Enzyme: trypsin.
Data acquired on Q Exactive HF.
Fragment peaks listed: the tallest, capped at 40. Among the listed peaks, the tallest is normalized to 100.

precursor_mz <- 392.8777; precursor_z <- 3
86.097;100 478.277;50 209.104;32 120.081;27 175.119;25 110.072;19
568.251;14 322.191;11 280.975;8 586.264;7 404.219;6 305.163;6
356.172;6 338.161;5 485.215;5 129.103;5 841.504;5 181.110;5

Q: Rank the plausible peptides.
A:
1) HAFETLGVFR, 99%

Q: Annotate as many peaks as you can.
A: 86.097 is imm L/I, 110.072 is imm H, 120.081 is imm F, 175.119 is y(1)+, 181.110 is a(2)+, 209.104 is b(2)+, 305.163 is y(2)-NH3+, 322.191 is y(2)+, 338.161 is b(3)-H2O+, 356.172 is b(3)+, 478.277 is y(4)+, 485.215 is b(4)+, 568.251 is b(5)-H2O+, 586.264 is b(5)+

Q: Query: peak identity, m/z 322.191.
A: m/z 322.191 corresponds to y(2)+, i.e. the last 2 residues (FR), charge 1+.

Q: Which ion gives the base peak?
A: You are looking at imm L/I at m/z 86.097, which corresponds to the immonium ion of leucine or isoleucine.

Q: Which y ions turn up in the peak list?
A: y1, y2 and y4.

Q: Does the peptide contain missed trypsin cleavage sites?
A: It has none.